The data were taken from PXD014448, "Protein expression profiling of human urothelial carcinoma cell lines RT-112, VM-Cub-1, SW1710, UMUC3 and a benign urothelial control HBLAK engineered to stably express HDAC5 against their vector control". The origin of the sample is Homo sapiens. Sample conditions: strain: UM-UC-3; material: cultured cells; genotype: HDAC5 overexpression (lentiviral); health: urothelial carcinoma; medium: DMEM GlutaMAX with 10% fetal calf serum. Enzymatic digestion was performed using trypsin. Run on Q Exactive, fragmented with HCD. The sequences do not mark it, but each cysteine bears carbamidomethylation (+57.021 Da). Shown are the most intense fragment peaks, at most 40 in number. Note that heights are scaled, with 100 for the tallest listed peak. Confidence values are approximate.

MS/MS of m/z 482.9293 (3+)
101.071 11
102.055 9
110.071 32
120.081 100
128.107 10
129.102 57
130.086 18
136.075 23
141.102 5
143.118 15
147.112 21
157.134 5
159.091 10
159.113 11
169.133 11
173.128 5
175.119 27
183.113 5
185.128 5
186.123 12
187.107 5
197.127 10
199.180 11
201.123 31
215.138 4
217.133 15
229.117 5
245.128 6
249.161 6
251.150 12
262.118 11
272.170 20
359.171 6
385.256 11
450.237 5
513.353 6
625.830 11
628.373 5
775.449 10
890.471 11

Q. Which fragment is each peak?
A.
- y1+ +R, 175.119
- y2+ +P, 272.170
- y3+ +L, 385.256
- y4+ +K, 513.353
- y5+ +D, 628.373
- y6+ +F, 775.449
- y7+ +D, 890.471
- y10++ +FNV, 625.830
- b2+ +VP, 197.127
- a2+, 169.133
- internal PFN, 359.171
- imm F, 120.081

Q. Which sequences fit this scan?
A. VPFNVDFDKLPR
Estimated confidence: firm, 99%

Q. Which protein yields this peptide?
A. E3 ubiquitin-protein ligase RNF213 (RNF213, Q63HN8), residues 2359 to 2370.